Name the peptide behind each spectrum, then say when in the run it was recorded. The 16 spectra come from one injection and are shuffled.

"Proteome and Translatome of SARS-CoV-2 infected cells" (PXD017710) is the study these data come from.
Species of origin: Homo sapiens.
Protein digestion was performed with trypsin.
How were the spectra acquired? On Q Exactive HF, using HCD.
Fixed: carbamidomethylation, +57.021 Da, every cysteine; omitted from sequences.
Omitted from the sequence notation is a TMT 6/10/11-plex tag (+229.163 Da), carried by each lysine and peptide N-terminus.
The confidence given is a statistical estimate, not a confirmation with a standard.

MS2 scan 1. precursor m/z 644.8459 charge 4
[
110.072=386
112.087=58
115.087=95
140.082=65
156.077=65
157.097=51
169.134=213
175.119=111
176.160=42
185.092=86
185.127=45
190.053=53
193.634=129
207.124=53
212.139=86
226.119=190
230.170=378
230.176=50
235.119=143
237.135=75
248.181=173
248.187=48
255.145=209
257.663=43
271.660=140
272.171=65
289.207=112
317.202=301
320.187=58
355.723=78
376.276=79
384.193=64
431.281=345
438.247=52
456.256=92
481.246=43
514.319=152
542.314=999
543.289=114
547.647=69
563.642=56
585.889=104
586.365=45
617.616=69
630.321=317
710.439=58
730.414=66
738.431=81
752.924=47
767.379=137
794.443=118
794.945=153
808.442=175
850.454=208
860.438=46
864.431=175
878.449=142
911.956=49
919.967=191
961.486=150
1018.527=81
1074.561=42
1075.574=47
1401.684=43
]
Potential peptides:
1. SPQPVPSPRPQSQPPHSSPSPR [0.99]
Peak assignments: imm. H 110.072 | imm. R-17 112.087 | int(PS-28) 157.097 | y1 175.119 | int(PS) 185.092 | int(PH-28) 207.124 | int(PQ) 226.119 | whole tag 230.170 | int(PH) 235.119 | y2-17 255.145 | y2 272.171 | a1 289.207 | b1 317.202 | y7^2+ 384.193 | y4-18 438.247 | y4 456.256 | y9^2+ 481.246 | a3 514.319 | b3 542.314 | y5 543.289 | y6 630.321 | a5 710.439 | b5 738.431 | y7 767.379 | b13^2+ 808.442 | y8 864.431 | y17^2+ 919.967 | y9 961.486 | y13 1401.684
Recorded at 20.7 min

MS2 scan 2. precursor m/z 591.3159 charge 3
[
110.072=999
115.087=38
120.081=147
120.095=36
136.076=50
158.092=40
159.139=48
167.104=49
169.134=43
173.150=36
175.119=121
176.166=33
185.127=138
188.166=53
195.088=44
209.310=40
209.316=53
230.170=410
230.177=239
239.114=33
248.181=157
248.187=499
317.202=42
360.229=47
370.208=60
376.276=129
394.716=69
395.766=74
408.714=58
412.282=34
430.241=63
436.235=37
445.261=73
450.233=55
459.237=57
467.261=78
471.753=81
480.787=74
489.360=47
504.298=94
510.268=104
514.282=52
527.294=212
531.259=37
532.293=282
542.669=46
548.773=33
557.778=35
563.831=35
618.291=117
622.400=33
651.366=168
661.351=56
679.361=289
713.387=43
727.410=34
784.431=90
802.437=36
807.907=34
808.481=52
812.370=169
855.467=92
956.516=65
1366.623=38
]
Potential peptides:
1. SQSFHTAGSLPPTGR [0.99]
Peak assignments: imm. H 110.072 | imm. F 120.081 | y1-17 158.092 | y1 175.119 | whole tag 230.170 | int(HT) 239.114 | b1 317.202 | b5^2+ 408.714 | y4 430.241 | b2 445.261 | b6-18^2+ 450.233 | b6^2+ 459.237 | a3 504.298 | y5-17 510.268 | b3-18 514.282 | y5 527.294 | b3 532.293 | b9-18^2+ 557.778 | a4 651.366 | b4-18 661.351 | b4 679.361 | y7 727.410 | y8 784.431 | y9 855.467 | y10 956.516
Recorded at 31.6 min

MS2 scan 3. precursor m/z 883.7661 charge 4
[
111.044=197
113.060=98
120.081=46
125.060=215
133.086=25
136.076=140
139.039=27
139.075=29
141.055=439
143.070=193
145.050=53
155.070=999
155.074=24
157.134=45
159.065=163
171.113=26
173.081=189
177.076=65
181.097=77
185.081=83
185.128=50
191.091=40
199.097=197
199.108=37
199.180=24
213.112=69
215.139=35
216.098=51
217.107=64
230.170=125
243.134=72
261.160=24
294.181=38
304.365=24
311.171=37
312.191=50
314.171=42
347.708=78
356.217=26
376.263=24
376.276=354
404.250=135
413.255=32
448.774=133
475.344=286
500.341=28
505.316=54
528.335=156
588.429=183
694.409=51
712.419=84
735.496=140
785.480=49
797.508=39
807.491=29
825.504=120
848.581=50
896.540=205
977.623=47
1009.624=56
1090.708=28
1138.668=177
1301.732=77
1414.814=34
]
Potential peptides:
1. IGQPSIALEYINTAIESTPTLIELFLVK [0.99]
Peak assignments: imm. F 120.081 | imm. Y 136.076 | whole tag 230.170 | int(PTL-18) 294.181 | int(PTL) 312.191 | int(ALE) 314.171 | int(LIE) 356.217 | y1 376.276 | y2 475.344 | a3 500.341 | b3 528.335 | y3 588.429 | b5-18 694.409 | b5 712.419 | y4 735.496 | a6 797.508 | b6-18 807.491 | b6 825.504 | y5 848.581 | b7 896.540 | y6 977.623 | b8 1009.624 | y7 1090.708 | b9 1138.668 | b10 1301.732 | b11 1414.814
Recorded at 129.9 min

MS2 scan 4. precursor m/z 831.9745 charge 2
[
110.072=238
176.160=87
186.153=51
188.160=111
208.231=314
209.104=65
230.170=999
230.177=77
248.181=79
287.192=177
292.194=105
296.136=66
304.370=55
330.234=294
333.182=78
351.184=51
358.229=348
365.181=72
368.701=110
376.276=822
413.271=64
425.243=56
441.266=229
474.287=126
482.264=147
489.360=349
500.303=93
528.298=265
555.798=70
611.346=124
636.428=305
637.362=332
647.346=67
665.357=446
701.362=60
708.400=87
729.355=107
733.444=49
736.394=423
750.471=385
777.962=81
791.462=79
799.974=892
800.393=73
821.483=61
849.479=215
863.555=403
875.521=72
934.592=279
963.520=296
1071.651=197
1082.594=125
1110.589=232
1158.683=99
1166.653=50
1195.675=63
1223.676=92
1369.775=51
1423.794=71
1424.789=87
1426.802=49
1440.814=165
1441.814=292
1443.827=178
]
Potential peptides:
1. GAM(ox)SHALNFIK [0.99]
Peak assignments: imm. H 110.072 | whole tag 230.170 | b1 287.192 | int(SHA) 296.136 | a2 330.234 | b2 358.229 | b5^2+ 365.181 | y1 376.276 | b3-64 441.266 | y2 489.360 | b4-64 528.298 | y3 636.428 | b5-64 665.357 | a5 701.362 | b5 729.355 | y4-17 733.444 | b6-64 736.394 | y4 750.471 | precursor-64^2+ 799.974 | b6 800.393 | b7-64 849.479 | y5 863.555 | y6 934.592 | b8-64 963.520 | y7 1071.651 | b9-64 1110.589 | y8 1158.683 | b10-64 1223.676
Recorded at 53.3 min

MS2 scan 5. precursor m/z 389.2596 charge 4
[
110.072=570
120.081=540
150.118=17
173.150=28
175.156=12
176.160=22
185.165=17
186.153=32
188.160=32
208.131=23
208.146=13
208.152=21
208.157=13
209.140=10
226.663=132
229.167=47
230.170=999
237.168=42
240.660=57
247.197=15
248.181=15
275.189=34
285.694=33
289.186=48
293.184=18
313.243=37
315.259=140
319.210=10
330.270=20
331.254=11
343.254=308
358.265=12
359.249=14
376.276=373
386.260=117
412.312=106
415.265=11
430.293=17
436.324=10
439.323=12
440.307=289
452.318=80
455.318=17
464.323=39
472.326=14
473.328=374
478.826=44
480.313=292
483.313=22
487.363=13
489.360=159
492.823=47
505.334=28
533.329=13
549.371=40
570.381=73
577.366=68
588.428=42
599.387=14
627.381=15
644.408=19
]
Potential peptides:
1. IHFKPPK [0.99]
Peak assignments: imm. H 110.072 | imm. F 120.081 | whole tag 230.170 | y2^2+ 237.168 | b2^2+ 240.660 | y3^2+ 285.694 | a1 315.259 | b1 343.254 | y1-18 358.265 | y1-17 359.249 | y1 376.276 | a2 452.318 | y2-18 455.318 | y4^2+ 464.323 | y2 473.328 | b2 480.313 | b4^2+ 492.823 | int(FK) 505.334 | y3 570.381 | a3 599.387 | b3 627.381
Recorded at 45.4 min

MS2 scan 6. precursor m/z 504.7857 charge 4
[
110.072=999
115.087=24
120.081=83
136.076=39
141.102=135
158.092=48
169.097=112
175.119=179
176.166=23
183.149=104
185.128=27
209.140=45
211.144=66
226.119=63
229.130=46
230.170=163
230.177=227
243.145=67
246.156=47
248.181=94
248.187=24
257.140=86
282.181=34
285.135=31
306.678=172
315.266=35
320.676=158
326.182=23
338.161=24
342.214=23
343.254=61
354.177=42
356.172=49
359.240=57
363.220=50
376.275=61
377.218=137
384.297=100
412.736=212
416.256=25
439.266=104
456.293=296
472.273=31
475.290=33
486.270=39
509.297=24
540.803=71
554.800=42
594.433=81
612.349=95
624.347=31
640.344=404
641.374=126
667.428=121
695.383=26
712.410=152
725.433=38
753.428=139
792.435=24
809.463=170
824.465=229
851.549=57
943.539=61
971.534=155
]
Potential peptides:
1. LCHIAFHVPAGQPLAR [0.99]
Peak assignments: imm. H 110.072 | imm. F 120.081 | int(PA-28) 141.102 | y1-17 158.092 | int(PA) 169.097 | y1 175.119 | int(PL-28) 183.149 | int(IA) 185.128 | int(PL) 211.144 | int(QP) 226.119 | y2-17 229.130 | whole tag 230.170 | y2 246.156 | int(FH-28) 257.140 | int(PLA) 282.181 | int(FH) 285.135 | b3^2+ 320.676 | y3-17 342.214 | b1 343.254 | int(PAGQ) 354.177 | int(AFH) 356.172 | y3 359.240 | b4^2+ 377.218 | b5^2+ 412.736 | y4-17 439.266 | y4 456.293 | a2 475.290 | b6^2+ 486.270 | b7^2+ 554.800 | a3 612.349 | y6-17 624.347 | b3 640.344 | y6 641.374 | y7-17 695.383 | y7 712.410 | a4 725.433 | b4 753.428 | y8-17 792.435 | y8 809.463 | b5 824.465 | a6 943.539 | b6 971.534
Recorded at 71.0 min

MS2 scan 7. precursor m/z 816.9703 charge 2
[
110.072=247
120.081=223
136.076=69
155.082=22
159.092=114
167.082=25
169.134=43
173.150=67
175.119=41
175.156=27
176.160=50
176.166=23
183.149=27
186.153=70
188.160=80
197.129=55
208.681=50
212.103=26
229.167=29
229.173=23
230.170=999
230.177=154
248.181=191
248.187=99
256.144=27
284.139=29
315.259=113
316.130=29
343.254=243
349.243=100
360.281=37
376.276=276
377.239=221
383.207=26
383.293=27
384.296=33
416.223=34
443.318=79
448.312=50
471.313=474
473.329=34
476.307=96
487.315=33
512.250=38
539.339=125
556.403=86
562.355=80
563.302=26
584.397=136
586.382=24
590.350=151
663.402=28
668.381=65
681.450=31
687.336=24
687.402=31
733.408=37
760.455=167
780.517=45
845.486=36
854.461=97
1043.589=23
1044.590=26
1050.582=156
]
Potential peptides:
1. FVNPWPTWK [0.99]
Peak assignments: imm. F 120.081 | imm. W 159.092 | whole tag 230.170 | a1 349.243 | y1 376.276 | b1 377.239 | a2 448.312 | b2 476.307 | y2 562.355 | b3 590.350 | y3 663.402 | b4 687.402 | y4 760.455 | y6 1043.589 | y6 isotope 1044.590
Likely interfering peptide: LQLPVWEYK [z=2] - b2 471.313 | y2 539.339 | b3 584.397 | y3 668.381 | b4 681.450 | b5 780.517 | y4 854.461 | y6 1050.582
Recorded at 116.6 min

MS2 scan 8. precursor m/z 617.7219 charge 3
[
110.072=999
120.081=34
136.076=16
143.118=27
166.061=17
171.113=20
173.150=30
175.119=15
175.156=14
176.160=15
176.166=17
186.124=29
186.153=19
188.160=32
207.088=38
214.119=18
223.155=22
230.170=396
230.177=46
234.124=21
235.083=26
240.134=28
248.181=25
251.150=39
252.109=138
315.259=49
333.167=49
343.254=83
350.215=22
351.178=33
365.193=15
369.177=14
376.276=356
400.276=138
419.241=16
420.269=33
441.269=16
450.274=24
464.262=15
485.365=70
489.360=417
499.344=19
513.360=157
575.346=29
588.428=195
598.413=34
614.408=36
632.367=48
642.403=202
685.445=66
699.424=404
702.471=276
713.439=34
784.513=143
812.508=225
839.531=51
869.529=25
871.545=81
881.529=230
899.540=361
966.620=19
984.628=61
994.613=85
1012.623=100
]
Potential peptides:
1. LGIEGLSLHNVLK [0.99]
Peak assignments: imm. H 110.072 | int(GI-28) 143.118 | int(GI) 171.113 | int(NV-28) 186.124 | int(NV) 214.119 | int(LH-28) 223.155 | whole tag 230.170 | int(LH) 251.150 | int(HN) 252.109 | a1 315.259 | b1 343.254 | int(HNV) 351.178 | int(LHN) 365.193 | y1 376.276 | b2 400.276 | y5^2+ 420.269 | int(LHNV) 464.262 | a3 485.365 | y2 489.360 | b3 513.360 | b9^2+ 575.346 | y3 588.428 | a4 614.408 | b10^2+ 632.367 | b4 642.403 | y4-17 685.445 | b5 699.424 | y4 702.471 | a6 784.513 | b6 812.508 | y5 839.531 | a7 871.545 | b7-18 881.529 | b7 899.540 | a8 984.628 | b8-18 994.613 | b8 1012.623
Recorded at 106.9 min

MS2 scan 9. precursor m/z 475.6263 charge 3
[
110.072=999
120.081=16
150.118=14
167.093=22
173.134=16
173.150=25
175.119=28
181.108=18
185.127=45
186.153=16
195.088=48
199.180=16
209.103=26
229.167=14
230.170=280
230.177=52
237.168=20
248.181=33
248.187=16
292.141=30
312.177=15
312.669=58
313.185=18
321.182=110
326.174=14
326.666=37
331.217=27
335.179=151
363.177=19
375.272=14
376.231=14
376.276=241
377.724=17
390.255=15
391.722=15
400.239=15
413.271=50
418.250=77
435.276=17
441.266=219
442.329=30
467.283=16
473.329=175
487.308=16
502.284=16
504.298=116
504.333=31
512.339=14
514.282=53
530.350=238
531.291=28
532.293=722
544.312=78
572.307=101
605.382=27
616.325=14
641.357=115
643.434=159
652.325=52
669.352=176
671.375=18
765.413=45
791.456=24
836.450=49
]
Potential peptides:
1. TSNHLLGPK [0.90]
Peak assignments: imm. H 110.072 | whole tag 230.170 | y2^2+ 237.168 | b4-18^2+ 326.174 | b4-17^2+ 326.666 | b1 331.217 | b4^2+ 335.179 | y1 376.276 | a2 390.255 | b5^2+ 391.722 | b2-18 400.239 | b2 418.250 | y2 473.329 | a3 504.298 | y3-18 512.339 | b3-18 514.282 | y3 530.350 | b3 532.293 | a4 641.357 | y4 643.434 | b4-17 652.325 | b4 669.352 | b5-17 765.413
Recorded at 32.6 min

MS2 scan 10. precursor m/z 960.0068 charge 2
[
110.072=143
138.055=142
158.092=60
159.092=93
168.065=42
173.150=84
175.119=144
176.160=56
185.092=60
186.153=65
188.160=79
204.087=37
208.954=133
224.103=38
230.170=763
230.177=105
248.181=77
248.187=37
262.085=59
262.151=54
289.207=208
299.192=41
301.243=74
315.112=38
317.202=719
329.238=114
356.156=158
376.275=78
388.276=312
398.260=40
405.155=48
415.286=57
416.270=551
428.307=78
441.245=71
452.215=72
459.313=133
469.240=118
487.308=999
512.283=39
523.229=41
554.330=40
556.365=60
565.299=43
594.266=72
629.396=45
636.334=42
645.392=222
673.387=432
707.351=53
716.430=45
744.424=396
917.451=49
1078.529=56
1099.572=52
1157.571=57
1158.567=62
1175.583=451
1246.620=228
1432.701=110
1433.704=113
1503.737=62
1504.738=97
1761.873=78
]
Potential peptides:
1. SVAWAPSGNLLATCSR [0.99]
Peak assignments: y1-17 158.092 | imm. W 159.092 | y1 175.119 | int(PS) 185.092 | whole tag 230.170 | int(TC) 262.085 | y2 262.151 | a1 289.207 | b1 317.202 | int(PSGN) 356.156 | a2 388.276 | b2-18 398.260 | y3-17 405.155 | b2 416.270 | a3 459.313 | int(PSGNL) 469.240 | b3 487.308 | y4 523.229 | y5 594.266 | a4 645.392 | b4 673.387 | y6 707.351 | a5 716.430 | b5 744.424 | y8-17 917.451 | y10 1078.529 | b9 1099.572 | y11-18 1157.571 | y11-17 1158.567 | y11 1175.583 | y12 1246.620 | y13 1432.701 | y13 isotope 1433.704 | y14 1503.737 | y14 isotope 1504.738
Recorded at 88.3 min

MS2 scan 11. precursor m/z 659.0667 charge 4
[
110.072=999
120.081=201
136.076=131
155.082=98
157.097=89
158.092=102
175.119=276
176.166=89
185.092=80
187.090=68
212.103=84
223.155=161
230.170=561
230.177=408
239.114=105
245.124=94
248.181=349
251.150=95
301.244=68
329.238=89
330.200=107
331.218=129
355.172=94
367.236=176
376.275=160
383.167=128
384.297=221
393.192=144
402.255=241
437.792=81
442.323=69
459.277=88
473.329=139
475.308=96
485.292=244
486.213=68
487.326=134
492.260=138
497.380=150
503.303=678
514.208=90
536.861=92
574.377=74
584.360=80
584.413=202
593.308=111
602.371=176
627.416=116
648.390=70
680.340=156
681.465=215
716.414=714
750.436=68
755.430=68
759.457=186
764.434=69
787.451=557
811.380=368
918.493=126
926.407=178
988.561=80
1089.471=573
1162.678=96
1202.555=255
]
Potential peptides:
1. TATVGGAMMGSTHIYDMSTVMSR [0.99]
Peak assignments: imm. H 110.072 | imm. Y 136.076 | int(VG) 157.097 | y1-17 158.092 | y1 175.119 | int(HI-28) 223.155 | whole tag 230.170 | int(TH) 239.114 | y2-17 245.124 | int(HI) 251.150 | b1 331.218 | int(GSTH) 383.167 | y3 393.192 | b2 402.255 | a3 475.308 | b3-18 485.292 | y4 492.260 | b3 503.303 | a4 574.377 | b4-18 584.360 | y5 593.308 | b4 602.371 | y6 680.340 | b6 716.414 | a7 759.457 | b7 787.451 | y7 811.380 | b8 918.493 | y8 926.407 | y9 1089.471 | y10 1202.555
Recorded at 92.2 min

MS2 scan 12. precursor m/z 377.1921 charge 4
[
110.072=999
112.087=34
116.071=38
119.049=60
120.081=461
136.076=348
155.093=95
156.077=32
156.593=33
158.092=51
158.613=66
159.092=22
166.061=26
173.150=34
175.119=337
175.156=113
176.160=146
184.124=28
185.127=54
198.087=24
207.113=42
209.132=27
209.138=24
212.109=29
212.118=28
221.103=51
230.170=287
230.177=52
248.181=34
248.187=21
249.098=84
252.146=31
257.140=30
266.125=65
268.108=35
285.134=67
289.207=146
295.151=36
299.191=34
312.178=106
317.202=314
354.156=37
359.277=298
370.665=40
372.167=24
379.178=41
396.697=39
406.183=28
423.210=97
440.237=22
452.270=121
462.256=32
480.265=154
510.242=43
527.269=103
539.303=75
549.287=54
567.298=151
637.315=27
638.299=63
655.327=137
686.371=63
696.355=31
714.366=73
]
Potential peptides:
1. SYSFHQSQHR [0.99]
Peak assignments: imm. H 110.072 | imm. R-17 112.087 | imm. F 120.081 | imm. Y 136.076 | y2^2+ 156.593 | y1-17 158.092 | y1 175.119 | y3-17^2+ 212.109 | whole tag 230.170 | int(FH-28) 257.140 | int(HQ) 266.125 | int(FH) 285.134 | a1 289.207 | y2-17 295.151 | y2 312.178 | b1 317.202 | int(SFH-18) 354.156 | int(SFH) 372.167 | y6^2+ 396.697 | y3-17 423.210 | y3 440.237 | a2 452.270 | b2-18 462.256 | b2 480.265 | y4-17 510.242 | y4 527.269 | a3 539.303 | b3-18 549.287 | b3 567.298 | y5-18 637.315 | y5-17 638.299 | y5 655.327 | a4 686.371 | b4-18 696.355 | b4 714.366
Recorded at 10.7 min

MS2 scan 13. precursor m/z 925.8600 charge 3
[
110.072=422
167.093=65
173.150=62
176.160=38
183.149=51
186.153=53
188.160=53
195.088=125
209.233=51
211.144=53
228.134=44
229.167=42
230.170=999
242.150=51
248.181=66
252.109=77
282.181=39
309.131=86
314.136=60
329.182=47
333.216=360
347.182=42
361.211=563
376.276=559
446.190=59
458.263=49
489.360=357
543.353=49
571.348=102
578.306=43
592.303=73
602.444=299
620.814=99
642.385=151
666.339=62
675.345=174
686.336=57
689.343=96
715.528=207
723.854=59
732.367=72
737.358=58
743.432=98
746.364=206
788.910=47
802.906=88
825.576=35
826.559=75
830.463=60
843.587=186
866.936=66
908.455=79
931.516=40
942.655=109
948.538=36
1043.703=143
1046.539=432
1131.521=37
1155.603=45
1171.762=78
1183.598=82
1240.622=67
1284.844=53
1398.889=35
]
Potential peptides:
1. MPLATSTDHGHNLQTVQLLIK [0.99]
Peak assignments: imm. H 110.072 | int(HG-28) 167.093 | int(PL-28) 183.149 | int(HG) 195.088 | int(PL) 211.144 | int(NL) 228.134 | whole tag 230.170 | int(LQ) 242.150 | int(HN) 252.109 | int(PLA) 282.181 | int(GHN) 309.131 | int(QTV) 329.182 | a1 333.216 | b1 361.211 | y1 376.276 | int(HGHN) 446.190 | b2 458.263 | y2 489.360 | a3 543.353 | b3 571.348 | b9^2+ 592.303 | y3 602.444 | b10^2+ 620.814 | b4 642.385 | b11^2+ 689.343 | y4 715.528 | b12-18^2+ 737.358 | b5 743.432 | b12^2+ 746.364 | b13^2+ 802.906 | y5-17 826.559 | b6 830.463 | y5 843.587 | b14^2+ 866.936 | b15-18^2+ 908.455 | b7 931.516 | y6 942.655 | y7 1043.703 | b8 1046.539 | a9 1155.603 | y8 1171.762 | b9 1183.598 | b10 1240.622 | y9 1284.844 | y10 1398.889
Recorded at 96.3 min

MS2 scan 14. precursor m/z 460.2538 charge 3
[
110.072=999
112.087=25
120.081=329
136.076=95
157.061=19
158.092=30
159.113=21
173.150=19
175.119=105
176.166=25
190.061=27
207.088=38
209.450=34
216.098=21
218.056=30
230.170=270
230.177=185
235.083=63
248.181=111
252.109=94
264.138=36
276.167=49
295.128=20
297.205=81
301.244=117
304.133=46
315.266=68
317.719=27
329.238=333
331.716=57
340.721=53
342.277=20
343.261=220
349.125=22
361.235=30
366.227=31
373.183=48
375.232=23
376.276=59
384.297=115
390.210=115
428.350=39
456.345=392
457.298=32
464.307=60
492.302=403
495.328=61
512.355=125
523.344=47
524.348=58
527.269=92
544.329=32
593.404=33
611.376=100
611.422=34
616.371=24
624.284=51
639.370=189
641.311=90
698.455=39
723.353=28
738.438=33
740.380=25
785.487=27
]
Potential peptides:
1. VYFVNHNTR [0.99]
Peak assignments: imm. H 110.072 | imm. R-17 112.087 | imm. F 120.081 | imm. Y 136.076 | y1-17 158.092 | y1 175.119 | int(NT) 216.098 | whole tag 230.170 | int(NH) 252.109 | y4^2+ 264.138 | y2 276.167 | a1 301.244 | b1 329.238 | y3-17 373.183 | y3 390.210 | a2 464.307 | b2 492.302 | y4 527.269 | a3 611.376 | y5-17 624.284 | b3 639.370 | y5 641.311 | y6-17 723.353 | b4 738.438 | y6 740.380
Recorded at 31.3 min

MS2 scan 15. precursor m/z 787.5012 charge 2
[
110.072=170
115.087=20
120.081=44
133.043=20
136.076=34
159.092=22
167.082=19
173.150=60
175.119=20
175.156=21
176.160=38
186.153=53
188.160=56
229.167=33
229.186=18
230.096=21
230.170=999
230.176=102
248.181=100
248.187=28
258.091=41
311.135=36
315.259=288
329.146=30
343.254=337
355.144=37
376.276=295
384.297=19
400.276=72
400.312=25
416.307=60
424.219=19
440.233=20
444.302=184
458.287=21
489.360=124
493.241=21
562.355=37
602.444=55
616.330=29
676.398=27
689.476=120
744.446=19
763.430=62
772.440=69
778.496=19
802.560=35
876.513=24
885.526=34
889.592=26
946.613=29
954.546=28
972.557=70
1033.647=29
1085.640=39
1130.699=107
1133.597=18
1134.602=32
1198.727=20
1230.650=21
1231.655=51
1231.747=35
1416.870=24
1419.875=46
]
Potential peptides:
1. LTPSGSISLIK [0.99]
Peak assignments: whole tag 230.170 | a1 315.259 | int(PSGS) 329.146 | b1 343.254 | y1 376.276 | a2 416.307 | b2 444.302 | y2 489.360 | y3 602.444 | y4 689.476 | a6 744.446 | b6 772.440 | precursor-18^2+ 778.496 | y5 802.560 | b7 885.526 | y6 889.592 | y7 946.613 | b8-18 954.546 | b8 972.557 | y8 1033.647 | b9 1085.640 | y9 1130.699 | b10 1198.727 | y10 1231.747
Recorded at 95.0 min

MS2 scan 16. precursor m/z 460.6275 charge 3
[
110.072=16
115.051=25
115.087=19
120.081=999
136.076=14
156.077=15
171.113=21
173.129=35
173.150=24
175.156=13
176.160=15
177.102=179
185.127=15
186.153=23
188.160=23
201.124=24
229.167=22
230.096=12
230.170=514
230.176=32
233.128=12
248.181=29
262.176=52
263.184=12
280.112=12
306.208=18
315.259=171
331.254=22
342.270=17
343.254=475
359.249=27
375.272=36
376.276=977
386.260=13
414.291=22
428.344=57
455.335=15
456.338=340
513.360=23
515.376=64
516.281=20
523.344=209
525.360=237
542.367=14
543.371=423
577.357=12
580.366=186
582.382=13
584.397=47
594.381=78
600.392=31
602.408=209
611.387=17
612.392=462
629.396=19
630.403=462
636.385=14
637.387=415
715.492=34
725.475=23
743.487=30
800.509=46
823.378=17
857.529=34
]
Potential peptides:
1. LLSSLGGFK [0.99]
Peak assignments: int(GG) 115.051 | imm. F 120.081 | int(LG) 171.113 | int(LS-28) 173.129 | int(LS) 201.124 | whole tag 230.170 | y2^2+ 262.176 | a1 315.259 | b1 343.254 | y1-17 359.249 | y1 376.276 | a2 428.344 | b2 456.338 | a3 515.376 | y2 523.344 | b3-18 525.360 | b3 543.371 | y3 580.366 | a4 602.408 | b4-18 612.392 | b4 630.403 | y4 637.387 | a5 715.492 | b5-18 725.475 | b5 743.487 | b6 800.509 | b7 857.529
Recorded at 107.2 min